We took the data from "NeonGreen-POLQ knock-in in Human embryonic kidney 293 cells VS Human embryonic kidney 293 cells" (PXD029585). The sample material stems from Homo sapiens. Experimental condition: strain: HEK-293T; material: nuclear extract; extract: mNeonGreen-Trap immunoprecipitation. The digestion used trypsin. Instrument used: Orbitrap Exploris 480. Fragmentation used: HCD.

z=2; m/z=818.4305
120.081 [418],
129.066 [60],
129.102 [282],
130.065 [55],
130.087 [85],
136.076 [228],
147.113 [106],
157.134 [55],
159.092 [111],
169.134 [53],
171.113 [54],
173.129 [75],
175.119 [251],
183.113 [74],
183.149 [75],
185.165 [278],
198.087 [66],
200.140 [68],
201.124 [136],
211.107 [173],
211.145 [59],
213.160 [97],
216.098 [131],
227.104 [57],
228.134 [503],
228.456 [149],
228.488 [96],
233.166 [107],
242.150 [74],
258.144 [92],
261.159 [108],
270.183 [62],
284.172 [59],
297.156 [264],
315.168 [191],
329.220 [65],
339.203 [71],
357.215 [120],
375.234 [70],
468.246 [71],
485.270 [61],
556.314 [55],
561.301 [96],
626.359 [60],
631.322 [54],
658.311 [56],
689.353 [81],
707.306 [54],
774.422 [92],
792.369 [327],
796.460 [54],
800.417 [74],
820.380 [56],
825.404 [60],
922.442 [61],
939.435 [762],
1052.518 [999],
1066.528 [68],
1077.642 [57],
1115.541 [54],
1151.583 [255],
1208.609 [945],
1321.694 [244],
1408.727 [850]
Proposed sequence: VQSLGVLFCQGEVTR
Estimated probability: 0.99
Could also be: none
Modifications: none; Calculated monoisotopic mass: 1634.8450 Da; Intensity explained: 76%; Cleavages seen: 11 of 14; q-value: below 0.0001; Precursor neutral mass: 1634.846 Da; Stretches of unproven order: V1-Q2, G11-E12, V13-T14
Explained peaks:
1052.52 → y9
1208.61 → y11
1408.73 → y13
939.44 → y8
228.13 → b2
120.08 → immonium F
792.37 → y7
185.17 → internal-VL-28
297.16 → b3-18
1151.58 → y10
175.12 → y1
1321.69 → y12
315.17 → b3
211.11 → b2-17
201.12 → internal-SL
216.10 → internal-QS
357.22 → internal-SLGV
261.16 → internal-LF
233.17 → internal-LF-28
213.16 → internal-VL
561.30 → y5
258.14 → internal-SLG
689.35 → y6
173.13 → internal-SL-28
183.11 → internal-SL-18
468.25 → b5-17
375.23 → y3
200.14 → a2
198.09 → internal-QS-18
270.18 → internal-LGV
485.27 → b5
1115.54 → b11-17
171.11 → internal-LG